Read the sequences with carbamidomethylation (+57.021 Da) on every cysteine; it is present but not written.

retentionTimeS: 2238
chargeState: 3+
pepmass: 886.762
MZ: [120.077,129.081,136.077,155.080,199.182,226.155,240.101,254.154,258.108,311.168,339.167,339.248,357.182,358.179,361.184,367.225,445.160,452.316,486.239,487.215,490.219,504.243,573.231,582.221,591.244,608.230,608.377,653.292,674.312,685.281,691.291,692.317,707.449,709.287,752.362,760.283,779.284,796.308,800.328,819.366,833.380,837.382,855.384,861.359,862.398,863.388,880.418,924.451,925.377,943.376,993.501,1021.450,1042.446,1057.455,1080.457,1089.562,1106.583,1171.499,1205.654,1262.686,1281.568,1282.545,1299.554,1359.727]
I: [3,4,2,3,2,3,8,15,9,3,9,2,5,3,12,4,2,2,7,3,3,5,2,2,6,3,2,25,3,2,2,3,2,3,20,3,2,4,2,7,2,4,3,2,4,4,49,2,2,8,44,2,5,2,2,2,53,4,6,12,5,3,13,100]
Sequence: EQVFSTYSDNQPGVLIQVYEGER
Match probability: 99%
Matched intensity: 78%
Backbone bonds with an ion: 17 of 22
Observed mass: 2657.264 Da
Order taken from the database: E1-Q2, S5-T6, S8-D9, G21-R23
Peak assignments: 136.077 (Imm-Y), 240.101 (b(2)-H2O), 258.108 (b(2)), 339.167 (b(3)-H2O), 357.182 (b(3)), 361.184 (y(3)), 486.239 (b(4)-H2O), 487.215 (b(4)-NH3), 490.219 (y(4)), 504.243 (b(4)), 608.377 (internal PGVLIQ), 653.292 (y(5)), 674.312 (b(6)-H2O), 692.317 (b(6)), 752.362 (y(6)), 837.382 (b(7)-H2O), 855.384 (b(7)), 862.398 (y(7)-H2O), 863.388 (y(7)-NH3), 880.418 (y(7)), 925.377 (b(8)-NH3), 993.501 (y(8)), 1057.455 (b(9)), 1089.562 (y(9)-NH3), 1106.583 (y(9)), 1171.499 (b(10)), 1205.654 (y(10)), 1262.686 (y(11)), 1282.545 (b(11)-NH3), 1299.554 (b(11)), 1359.727 (y(12))

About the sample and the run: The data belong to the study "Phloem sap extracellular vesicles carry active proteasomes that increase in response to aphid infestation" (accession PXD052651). The analysed material came from Cucumis melo var. momordica. Conditions of this sample: material: phloem sap extracellular vesicles. Proteins were cut into peptides with trypsin. Instrument: TripleTOF 5600.